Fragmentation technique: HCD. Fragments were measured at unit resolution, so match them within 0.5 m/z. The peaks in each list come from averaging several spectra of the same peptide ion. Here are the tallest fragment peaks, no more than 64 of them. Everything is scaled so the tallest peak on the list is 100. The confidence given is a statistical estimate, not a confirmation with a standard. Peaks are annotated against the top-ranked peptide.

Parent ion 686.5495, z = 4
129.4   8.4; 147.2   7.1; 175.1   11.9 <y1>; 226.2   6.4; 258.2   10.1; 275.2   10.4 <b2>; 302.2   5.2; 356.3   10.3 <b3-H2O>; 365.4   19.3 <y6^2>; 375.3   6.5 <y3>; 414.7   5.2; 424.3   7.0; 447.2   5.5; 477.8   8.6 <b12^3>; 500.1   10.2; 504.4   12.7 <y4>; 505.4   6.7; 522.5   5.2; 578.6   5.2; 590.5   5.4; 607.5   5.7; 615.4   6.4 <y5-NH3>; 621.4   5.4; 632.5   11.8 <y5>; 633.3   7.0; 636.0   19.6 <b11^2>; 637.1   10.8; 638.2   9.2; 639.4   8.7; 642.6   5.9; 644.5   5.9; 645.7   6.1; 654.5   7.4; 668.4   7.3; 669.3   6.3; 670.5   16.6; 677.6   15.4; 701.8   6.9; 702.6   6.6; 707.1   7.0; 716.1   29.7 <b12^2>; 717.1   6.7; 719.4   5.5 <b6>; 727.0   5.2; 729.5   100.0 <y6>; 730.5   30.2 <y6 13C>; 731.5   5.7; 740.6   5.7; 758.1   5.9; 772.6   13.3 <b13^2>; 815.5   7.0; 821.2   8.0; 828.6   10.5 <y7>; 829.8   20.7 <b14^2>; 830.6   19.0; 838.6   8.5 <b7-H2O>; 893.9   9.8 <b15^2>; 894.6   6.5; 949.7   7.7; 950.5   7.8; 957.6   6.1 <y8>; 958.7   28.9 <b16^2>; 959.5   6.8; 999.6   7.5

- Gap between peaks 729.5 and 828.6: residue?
  Delta = 99.1; match: valine (V) (residue mass 99.1).

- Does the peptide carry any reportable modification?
  Yep: carbamidomethylation on C12.

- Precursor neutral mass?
  From (m/z − 1.00728) × 4 we get 2742.169 Da.

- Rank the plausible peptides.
  HHVETDHGQDNC(+57.02)LDQEVPQEAER 99%

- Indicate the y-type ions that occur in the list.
  y1, y3, y4, y5, y6, y7 and y8.

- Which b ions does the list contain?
  b2, b6, b11, b12, b13, b14, b15 and b16.

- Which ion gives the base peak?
  Peak m/z 729.5 -> y6: the last 6 residues (PQEAER), charge 1+.